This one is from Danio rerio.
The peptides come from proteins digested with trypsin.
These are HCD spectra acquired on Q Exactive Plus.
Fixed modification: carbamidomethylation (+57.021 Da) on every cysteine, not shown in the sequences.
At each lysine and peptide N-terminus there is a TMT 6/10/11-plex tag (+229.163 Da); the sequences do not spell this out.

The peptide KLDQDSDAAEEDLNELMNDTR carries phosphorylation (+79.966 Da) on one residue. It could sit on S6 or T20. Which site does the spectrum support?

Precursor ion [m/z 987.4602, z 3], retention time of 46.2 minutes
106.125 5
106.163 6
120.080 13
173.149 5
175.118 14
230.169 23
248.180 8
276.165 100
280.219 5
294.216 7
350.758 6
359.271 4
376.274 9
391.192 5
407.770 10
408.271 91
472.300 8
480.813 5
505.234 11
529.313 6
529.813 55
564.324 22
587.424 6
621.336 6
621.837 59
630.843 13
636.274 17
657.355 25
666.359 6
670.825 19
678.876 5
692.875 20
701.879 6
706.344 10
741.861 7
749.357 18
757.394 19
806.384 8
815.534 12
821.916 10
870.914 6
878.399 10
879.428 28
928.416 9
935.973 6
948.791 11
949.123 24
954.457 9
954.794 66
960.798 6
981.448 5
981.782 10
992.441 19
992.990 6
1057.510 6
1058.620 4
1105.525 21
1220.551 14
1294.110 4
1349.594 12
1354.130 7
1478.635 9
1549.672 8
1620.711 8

The modification must be on S6, not on T20, to fit y2 at 276.165, b7++ at 670.825 and y9 at 1105.525. The modified site is S6, giving KLDQDS(ph)DAAEEDLNELMNDTR.

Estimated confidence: 0.99
Fragment annotation:
175.118,y1 +R
276.165,y2 +T
391.192,y3 +D
505.234,y4 +N
636.274,y5 +M
749.357,y6 +L
878.399,y7 +E
992.441,y8 +N
1105.525,y9 +L
1220.551,y10 +D
1349.594,y11 +E
1478.635,y12 +E
1549.672,y13 +A
1620.711,y14 +A
587.424,b1 +K
294.216,b1++
350.758,b2++ +L
815.534,b3 +D
408.271,b3++
472.300,b4++ +Q
1058.620,b5 +D
529.813,b5++
670.825,b7++ +S(ph)D
706.344,b8++ +A
741.861,b9++ +A
806.384,b10++ +E
928.416,b12++ +ED
564.324,b6-H3PO4++
621.837,b7-H3PO4++
657.355,b8-H3PO4++
692.875,b9-H3PO4++
757.394,b10-H3PO4++
821.916,b11-H3PO4++
879.428,b12-H3PO4++
935.973,b13-H3PO4++
992.990,b14-H3PO4++
1057.510,b15-H3PO4++
1294.110,b19-H3PO4++
954.794,precursor-H3PO4+++
981.448,precursor-H2O+++
981.782,precursor-NH3+++
230.169,tag ion